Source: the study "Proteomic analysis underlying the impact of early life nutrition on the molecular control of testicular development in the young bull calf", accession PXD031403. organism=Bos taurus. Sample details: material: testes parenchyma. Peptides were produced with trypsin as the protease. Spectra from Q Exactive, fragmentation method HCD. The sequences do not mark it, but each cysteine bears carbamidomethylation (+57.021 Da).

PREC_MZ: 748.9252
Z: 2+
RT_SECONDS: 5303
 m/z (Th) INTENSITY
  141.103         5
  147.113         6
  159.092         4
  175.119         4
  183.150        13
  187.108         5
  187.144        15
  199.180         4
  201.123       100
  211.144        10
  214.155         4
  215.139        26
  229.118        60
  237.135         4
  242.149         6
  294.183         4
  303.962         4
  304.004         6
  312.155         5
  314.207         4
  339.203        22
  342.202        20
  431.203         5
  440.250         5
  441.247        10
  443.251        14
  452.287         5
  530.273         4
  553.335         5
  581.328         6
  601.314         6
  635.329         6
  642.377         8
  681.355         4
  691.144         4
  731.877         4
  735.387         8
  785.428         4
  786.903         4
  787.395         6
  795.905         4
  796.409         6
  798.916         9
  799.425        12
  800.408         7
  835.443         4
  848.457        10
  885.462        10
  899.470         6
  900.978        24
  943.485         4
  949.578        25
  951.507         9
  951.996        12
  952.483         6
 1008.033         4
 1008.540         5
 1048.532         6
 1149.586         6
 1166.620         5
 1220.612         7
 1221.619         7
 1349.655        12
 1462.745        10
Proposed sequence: TLVSM(ox)PPLPGLDLK
Posterior probability: 0.90
Modifications: oxidation on M5 | Error: +2.6 ppm | Explained intensity: 15% | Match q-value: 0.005 | Organism: Bos taurus | Residues whose order the peaks leave open: T1-L2, S4-M5, P6-L8, P9-L13
Ions assigned:
147.11 → y1
187.14 → a2
215.14 → b2
314.21 → b3
530.27 → b5-H2O
581.33 → b6-CH4SO
642.38 → y6
949.58 → y9
1166.62 → y11-NH3